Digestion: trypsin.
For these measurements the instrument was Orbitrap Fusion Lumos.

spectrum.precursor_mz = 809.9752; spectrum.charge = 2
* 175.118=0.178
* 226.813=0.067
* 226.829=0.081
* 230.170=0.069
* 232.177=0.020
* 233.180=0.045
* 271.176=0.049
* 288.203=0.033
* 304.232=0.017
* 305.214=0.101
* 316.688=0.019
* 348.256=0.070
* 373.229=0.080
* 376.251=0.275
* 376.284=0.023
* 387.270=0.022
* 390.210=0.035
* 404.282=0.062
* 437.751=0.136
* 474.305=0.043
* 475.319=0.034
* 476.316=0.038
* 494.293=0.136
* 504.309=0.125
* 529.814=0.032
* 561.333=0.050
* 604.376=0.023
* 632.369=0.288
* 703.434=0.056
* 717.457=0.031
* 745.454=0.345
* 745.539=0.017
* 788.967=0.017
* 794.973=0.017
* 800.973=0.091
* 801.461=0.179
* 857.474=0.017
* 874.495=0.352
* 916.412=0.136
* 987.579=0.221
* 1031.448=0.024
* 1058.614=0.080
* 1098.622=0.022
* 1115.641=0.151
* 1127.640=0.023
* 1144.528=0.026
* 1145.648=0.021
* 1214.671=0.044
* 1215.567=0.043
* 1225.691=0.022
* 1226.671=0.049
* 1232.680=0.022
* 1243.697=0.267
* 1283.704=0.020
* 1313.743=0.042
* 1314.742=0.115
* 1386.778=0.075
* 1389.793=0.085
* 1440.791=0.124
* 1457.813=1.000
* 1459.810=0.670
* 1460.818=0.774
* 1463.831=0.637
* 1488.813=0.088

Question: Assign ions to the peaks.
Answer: 175.12 -> y1, 288.20 -> y2, 387.27 -> y3, 474.31 -> y4, 561.33 -> y5, 316.69 -> y6^2, 373.23 -> y7^2, 437.75 -> y8^2, 494.29 -> y9^2, 1115.64 -> y10, 1243.70 -> y11, 376.25 -> b1, 504.31 -> b2, 632.37 -> b3, 745.45 -> b4, 874.50 -> b5, 987.58 -> b6, 1058.61 -> b7, 1145.65 -> b8, 1232.68 -> b9, 271.18 -> y2-17, 1098.62 -> y10-17, 1225.69 -> y11-18, 1226.67 -> y11-17, 857.47 -> b5-17, 1127.64 -> b8-18, 1214.67 -> b9-18, 1313.74 -> b10-18, 348.26 -> a1, 476.32 -> a2, 604.38 -> a3, 717.46 -> a4, 800.97 -> precursor-18^2, 801.46 -> precursor-17^2, 305.21 -> intact tag

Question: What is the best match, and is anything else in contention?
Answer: [TMTpro]-AQQIELASSVIR (prob. 0.99)

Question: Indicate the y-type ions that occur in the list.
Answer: y1, y2, y3, y4, y5, y6, y7, y8, y9, y10 and y11.

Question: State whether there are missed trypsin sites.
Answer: No missed sites.

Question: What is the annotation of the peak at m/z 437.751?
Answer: The signal at m/z 437.751 is annotated y8^2: the last 8 residues (ELASSVIR), charge 2+.